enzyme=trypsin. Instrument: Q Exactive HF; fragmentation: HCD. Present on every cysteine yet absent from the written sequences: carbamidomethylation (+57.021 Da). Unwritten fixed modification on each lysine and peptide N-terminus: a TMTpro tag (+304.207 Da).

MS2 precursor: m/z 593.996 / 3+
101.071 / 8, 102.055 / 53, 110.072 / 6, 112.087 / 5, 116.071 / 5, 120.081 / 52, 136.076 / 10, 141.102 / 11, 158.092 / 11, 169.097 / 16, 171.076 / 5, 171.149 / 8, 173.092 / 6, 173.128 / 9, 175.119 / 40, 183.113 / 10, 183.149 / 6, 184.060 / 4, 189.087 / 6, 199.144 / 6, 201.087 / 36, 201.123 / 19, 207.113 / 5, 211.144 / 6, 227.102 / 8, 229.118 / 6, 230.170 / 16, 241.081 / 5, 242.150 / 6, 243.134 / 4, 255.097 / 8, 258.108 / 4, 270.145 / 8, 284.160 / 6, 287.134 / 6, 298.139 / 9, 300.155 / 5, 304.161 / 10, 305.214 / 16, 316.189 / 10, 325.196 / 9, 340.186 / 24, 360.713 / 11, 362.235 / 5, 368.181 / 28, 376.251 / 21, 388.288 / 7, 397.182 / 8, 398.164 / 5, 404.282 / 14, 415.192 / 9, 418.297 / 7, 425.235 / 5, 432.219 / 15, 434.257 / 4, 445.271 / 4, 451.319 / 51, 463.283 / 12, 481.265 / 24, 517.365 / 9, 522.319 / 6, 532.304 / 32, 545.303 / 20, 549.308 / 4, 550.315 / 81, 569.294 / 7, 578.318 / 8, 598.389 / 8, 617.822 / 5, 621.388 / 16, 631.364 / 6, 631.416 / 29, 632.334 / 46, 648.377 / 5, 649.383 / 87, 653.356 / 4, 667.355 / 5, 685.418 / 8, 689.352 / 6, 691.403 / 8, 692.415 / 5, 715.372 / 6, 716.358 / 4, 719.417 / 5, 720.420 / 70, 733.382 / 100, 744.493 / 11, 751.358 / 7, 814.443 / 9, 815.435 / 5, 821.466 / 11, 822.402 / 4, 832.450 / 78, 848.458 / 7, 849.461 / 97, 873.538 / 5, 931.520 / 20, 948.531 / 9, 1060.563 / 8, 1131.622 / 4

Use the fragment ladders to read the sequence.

Neutral precursor mass: 1778.966 Da, from m/z 593.996 at charge 3+.

We read the y series from the C-terminus, starting from water plus a proton (19.018):
y1 175.119: +156.101 = R
y2 304.161: +129.042 = E
y3 432.219: +128.058 = Q
y4 545.303: +113.084 = L/I
y5 632.334: +87.031 = S
y6 733.382: +101.048 = T
y7 832.450: +99.068 = V
y8 931.520: +99.070 = V
y9 1060.563: +129.043 = maybe E
Delta mass, final y ion to intact peptide (MH+): 719.41 = a gap (residues unknown)

b ions read from the N-terminal end; the starting point is a proton (1.007):
b1 376.251: +375.244 = A with the terminal +304.21
b2 463.283: +87.032 = S
b3 550.315: +87.032 = S
b4 649.383: +99.068 = V
b5 720.420: +71.037 = A
b6 849.461: +129.041 = maybe E
b7 948.531: +99.070 = V

Reading, N- to C-terminus: ASSVA[gap 129.041]VVTSLQER (unresolved stretches are given as masses). Read L as L or I.

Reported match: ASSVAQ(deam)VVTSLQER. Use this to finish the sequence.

The gap of 129.041 is Q(deam), calculated 129.043.
The whole peptide comes to 1778.970 Da, against 1778.966 measured.

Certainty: 0.99
Peaks accounted for:
| m/z | ion |
|---|---|
| 175.119 | y1 |
| 304.161 | y2 |
| 432.219 | y3 |
| 545.303 | y4 |
| 632.334 | y5 |
| 733.382 | y6 |
| 832.450 | y7 |
| 931.520 | y8 |
| 1060.563 | y9 |
| 376.251 | b1 |
| 463.283 | b2 |
| 550.315 | b3 |
| 649.383 | b4 |
| 720.420 | b5 |
| 849.461 | b6 |
| 948.531 | b7 |
| 158.092 | y1-NH3 |
| 287.134 | y2-NH3 |
| 415.192 | y3-NH3 |
| 715.372 | y6-H2O |
| 716.358 | y6-NH3 |
| 814.443 | y7-H2O |
| 445.271 | b2-H2O |
| 532.304 | b3-H2O |
| 522.319 | a3 |
| 621.388 | a4 |
| 821.466 | a6 |
| 171.076 | int. TS-H2O |
| 171.149 | int. VV-CO |
| 173.092 | int. AQ(deam)-CO |
| 173.128 | int. VT-CO |
| 183.113 | int. VT-H2O |
| 189.087 | int. TS |
| 199.144 | int. VV |
| 201.087 | int. AQ(deam) |
| 201.123 | int. VT |
| 229.118 | int. Q(deam)V |
| 242.150 | int. LQ |
| 258.108 | int. QE |
| 300.155 | int. VAQ(deam) |
| 101.071 | imm. Q |
| 102.055 | imm. E |
| 112.087 | imm. R-NH3 |
| 305.214 | whole tag |